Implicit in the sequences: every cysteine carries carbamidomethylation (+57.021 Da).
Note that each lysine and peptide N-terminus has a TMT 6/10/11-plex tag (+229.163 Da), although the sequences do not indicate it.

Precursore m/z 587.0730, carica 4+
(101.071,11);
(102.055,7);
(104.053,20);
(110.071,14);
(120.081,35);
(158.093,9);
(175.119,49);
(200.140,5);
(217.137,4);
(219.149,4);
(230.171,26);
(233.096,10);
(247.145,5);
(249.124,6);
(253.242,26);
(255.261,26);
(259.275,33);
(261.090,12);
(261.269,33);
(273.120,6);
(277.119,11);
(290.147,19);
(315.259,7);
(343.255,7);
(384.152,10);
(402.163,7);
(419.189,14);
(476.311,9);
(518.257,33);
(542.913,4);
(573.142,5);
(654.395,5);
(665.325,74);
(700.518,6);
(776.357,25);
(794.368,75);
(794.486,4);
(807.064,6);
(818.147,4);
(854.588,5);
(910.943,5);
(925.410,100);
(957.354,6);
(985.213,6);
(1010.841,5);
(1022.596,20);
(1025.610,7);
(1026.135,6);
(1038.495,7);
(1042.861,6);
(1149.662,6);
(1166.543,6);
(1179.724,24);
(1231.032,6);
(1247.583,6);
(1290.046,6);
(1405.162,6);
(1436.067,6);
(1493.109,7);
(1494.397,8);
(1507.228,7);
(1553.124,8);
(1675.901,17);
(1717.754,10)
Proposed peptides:
#1 LKHNIDQIMEFVEDR	secure
Modified residues: only the fixed ones | Error: +0.6 ppm | Explained intensity: 67%
Identified fragments: 175.119: y1 | 290.147: y2 | 419.189: y3 | 518.257: y4 | 665.325: y5 | 794.368: y6 | 925.410: y7 | 1038.495: y8 | 1166.543: y9 | 343.255: b1 | 700.518: b2 | 476.311: b4++ | 1179.724: b6 | 654.395: b7++ | 158.093: y1-NH3 | 273.120: y2-NH3 | 402.163: y3-NH3 | 776.357: y6-H2O | 315.259: a1 | 219.149: int. FV-CO | 233.096: int. ME-CO | 247.145: int. FV | 249.124: int. EF-CO | 261.090: int. ME | 277.119: int. EF | 101.071: immonium Q | 102.055: immonium E | 104.053: immonium M | 110.071: immonium H | 120.081: immonium F | 230.171: intact tag

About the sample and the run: The sample originates from Mytilus galloprovincialis. The sample: run type: fraction series; material: gills; mixed conditions: control, solvent control (acetone) and TDCPP 10 µg/L at 7 and 28 days; extract: high pH reversed-phase peptide fraction; fraction: fraction 5. Proteins were proteolysed with trypsin. Instrument used: LTQ Orbitrap Elite.